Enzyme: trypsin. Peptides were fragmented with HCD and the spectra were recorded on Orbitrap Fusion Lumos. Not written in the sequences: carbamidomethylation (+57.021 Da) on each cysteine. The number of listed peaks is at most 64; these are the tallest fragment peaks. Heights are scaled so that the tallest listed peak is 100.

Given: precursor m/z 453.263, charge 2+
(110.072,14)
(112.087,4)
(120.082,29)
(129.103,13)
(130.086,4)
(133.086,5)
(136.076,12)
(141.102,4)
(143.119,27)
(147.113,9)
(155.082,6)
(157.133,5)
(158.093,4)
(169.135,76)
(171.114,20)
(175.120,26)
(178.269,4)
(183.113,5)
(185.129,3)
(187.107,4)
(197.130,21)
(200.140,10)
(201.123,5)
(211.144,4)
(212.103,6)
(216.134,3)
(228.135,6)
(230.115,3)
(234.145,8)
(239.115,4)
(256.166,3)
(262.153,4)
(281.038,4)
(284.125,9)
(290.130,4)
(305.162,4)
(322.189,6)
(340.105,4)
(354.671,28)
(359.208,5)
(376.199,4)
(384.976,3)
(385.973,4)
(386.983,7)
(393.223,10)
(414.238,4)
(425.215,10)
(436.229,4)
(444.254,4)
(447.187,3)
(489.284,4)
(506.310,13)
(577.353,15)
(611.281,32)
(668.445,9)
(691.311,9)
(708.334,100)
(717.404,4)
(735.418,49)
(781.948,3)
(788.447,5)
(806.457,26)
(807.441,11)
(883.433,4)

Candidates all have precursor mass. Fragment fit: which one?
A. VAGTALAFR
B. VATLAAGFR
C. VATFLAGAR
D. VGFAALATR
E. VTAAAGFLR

It is A, VAGTALAFR.

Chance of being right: 0.99
Fragment matches: Imm-R-NH3 at 112.087, Imm-F at 120.082, a2 at 143.119, y1-NH3 at 158.093, b2 at 171.114, y1 at 175.120, a3 at 200.140, int. AGT-H2O at 212.103, b3 at 228.135, int. AGT at 230.115, int. ALA at 256.166, y2-NH3 at 305.162, y2 at 322.189, y7-H2O++ at 359.208, y3-NH3 at 376.199, y3 at 393.223, y4-NH3 at 489.284, y4 at 506.310, y5 at 577.353, y7-H2O at 717.404, y7 at 735.418, y8-H2O at 788.447, y8 at 806.457